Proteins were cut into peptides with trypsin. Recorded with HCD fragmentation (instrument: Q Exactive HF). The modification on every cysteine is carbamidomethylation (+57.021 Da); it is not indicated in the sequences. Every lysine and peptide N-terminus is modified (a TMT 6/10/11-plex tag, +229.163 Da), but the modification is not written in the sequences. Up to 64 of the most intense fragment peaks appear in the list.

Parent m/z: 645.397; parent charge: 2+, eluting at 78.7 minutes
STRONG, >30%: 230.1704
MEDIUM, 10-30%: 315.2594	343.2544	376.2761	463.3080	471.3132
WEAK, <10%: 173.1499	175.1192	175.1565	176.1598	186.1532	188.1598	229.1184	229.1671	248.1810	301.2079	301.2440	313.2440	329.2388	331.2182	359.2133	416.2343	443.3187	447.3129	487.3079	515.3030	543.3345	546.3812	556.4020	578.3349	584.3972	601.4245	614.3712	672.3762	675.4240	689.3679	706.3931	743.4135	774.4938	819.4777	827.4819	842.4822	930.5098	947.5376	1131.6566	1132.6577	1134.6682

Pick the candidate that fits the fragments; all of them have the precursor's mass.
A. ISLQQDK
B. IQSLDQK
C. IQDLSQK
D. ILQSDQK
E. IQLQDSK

The answer is E. Matched b and y ions per candidate: 3 for A, 5 for B, 5 for C, 5 for D and 10 for E.

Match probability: 99%
What each peak is: 230.1704 -> tag ion | 463.3080 -> y2 | 376.2761 -> y1 | 343.2544 -> b1 | 471.3132 -> b2 | 315.2594 -> a1 | 827.4819 -> b5 | 584.3972 -> b3 | 706.3931 -> y4 | 578.3349 -> y3 | 556.4020 -> a3 | 819.4777 -> y5 | 930.5098 -> y6-NH3 | 443.3187 -> a2 | 947.5376 -> y6 | 689.3679 -> y4-NH3
Probable co-eluting peptide: EGVVEVAK/2 at m/z 644.90, with 416.2343 -> b2 | 447.3129 -> y2 | 515.3030 -> b3 | 546.3812 -> y3 | 614.3712 -> b4 | 675.4240 -> y4 | 743.4135 -> b5 | 774.4938 -> y5 | 842.4822 -> b6